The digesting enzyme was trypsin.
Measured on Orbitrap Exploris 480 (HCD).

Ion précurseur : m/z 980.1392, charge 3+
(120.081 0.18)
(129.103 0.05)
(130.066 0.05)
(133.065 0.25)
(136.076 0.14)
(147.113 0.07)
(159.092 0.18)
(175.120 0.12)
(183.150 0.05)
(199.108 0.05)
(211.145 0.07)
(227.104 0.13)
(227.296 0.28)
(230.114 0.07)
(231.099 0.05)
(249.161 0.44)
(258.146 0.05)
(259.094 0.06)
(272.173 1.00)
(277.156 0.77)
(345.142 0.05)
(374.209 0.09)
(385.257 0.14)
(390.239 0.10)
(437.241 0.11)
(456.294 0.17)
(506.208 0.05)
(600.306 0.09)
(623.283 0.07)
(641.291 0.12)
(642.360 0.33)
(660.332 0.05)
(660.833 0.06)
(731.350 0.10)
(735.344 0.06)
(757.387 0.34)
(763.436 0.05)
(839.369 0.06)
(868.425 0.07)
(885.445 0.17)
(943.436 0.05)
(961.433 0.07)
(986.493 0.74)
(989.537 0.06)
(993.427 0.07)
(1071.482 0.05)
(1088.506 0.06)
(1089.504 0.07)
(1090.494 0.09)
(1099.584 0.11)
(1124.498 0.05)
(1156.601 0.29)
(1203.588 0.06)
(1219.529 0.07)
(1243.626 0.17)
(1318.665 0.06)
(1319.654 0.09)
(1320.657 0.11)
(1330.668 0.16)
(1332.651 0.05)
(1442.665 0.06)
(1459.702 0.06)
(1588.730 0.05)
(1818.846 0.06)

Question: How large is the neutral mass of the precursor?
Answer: M = (m/z − 1.00728) × 3 = 2937.396 Da.

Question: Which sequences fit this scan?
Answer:
  LYIPEPLYMTEEESSGITQDGEAIPR [0.99]

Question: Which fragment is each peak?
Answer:
mz,ion
136.076,immonium Y
175.120,y1
183.150,IP-CO internal
199.108,PE-CO internal
211.145,IP internal
227.104,PE internal
230.114,TQ internal
231.099,TE internal
249.161,a2
258.146,SGI internal
259.094,EE internal
272.173,y2
277.156,b2
345.142,TQD internal
374.209,YIP internal
385.257,y3
390.239,b3
437.241,IPEP internal
456.294,y4
600.306,PEPLY internal
642.360,y6
731.350,PEPLYM internal
735.344,PLYMTE internal
757.387,y7
868.425,y8-NH3
885.445,y8
986.493,y9
989.537,b8
1099.584,y10
1156.601,y11
1243.626,y12
1330.668,y13
1332.651,b11-H2O
1459.702,y14
1818.846,y17

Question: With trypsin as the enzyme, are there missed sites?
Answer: Zero.